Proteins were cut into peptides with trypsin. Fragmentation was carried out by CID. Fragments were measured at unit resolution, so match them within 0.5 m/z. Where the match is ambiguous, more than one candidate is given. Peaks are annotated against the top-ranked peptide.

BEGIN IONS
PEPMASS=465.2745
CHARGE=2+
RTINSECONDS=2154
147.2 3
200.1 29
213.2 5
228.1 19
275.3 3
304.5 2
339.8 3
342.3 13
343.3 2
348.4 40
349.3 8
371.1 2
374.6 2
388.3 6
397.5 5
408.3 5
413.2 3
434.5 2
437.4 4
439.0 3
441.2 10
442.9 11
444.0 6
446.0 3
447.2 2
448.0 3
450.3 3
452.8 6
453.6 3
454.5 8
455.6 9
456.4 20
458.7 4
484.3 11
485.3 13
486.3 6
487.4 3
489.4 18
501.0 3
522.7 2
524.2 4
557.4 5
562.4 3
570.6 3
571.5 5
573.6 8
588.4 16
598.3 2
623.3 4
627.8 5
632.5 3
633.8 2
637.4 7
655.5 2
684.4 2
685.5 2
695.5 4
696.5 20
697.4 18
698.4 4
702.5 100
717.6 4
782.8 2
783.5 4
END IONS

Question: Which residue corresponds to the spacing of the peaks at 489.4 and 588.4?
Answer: The interval measures 99.0 and matches valine (V), residue mass 99.1.

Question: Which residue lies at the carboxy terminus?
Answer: Lysine, symbol K.

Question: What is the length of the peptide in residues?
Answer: 8 residues in total.

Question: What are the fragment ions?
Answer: y1 147.2 | y2 275.3 | y3 388.3 | y4 489.4 | y5 588.4 | y6 702.5 | b2 228.1 | b3 342.3 | b4 441.2 | b6 655.5 | b7 783.5 | y6-H2O 684.4 | b5-H2O 524.2 | b6-H2O 637.4 | a2 200.1 | prec-H2O++ 456.4

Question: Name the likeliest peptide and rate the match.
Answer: [+57.0215]-GLNVTIQK (85%)

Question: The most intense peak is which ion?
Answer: The ion at m/z 702.5 is y6, corresponding to the last 6 residues (NVTIQK), charge 1+.